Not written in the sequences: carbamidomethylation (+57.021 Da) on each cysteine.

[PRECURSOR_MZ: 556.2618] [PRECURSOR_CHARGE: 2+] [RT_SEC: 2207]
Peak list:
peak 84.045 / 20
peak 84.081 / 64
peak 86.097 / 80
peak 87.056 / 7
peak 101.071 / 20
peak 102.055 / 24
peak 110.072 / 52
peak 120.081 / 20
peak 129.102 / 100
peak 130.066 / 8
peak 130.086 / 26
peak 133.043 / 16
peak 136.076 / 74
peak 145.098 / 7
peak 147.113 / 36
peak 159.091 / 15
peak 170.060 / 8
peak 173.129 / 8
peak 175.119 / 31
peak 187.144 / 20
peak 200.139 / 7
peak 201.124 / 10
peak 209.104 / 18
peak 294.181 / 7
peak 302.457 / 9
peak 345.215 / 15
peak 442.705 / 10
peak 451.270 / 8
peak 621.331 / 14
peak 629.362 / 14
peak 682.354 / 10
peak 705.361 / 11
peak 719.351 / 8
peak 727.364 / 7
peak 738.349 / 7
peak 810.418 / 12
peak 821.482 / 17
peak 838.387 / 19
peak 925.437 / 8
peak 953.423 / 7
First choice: WDQSTYVGR, probability 0.99
Formula: C49H70N14O16; Error: -0.3 ppm; Matched intensity: 22%; Backbone bonds with an ion: 4 of 8; From protein: Sidoreflexin (A0A7M7QWC7); Protein's organism: Nasonia vitripennis; Neutral mass: 1110.509 Da; Order taken from the database: S4-G8
What each peak is:
136.076: immonium Y
175.119: y1
84.045: immonium Q-NH3
101.071: immonium Q
159.091: immonium W
810.418: y7
682.354: y6
925.437: y8

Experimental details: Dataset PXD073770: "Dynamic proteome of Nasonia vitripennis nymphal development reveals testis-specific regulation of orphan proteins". Source organism: Nasonia vitripennis. The protease used was trypsin. The peptides were measured on Q Exactive HF.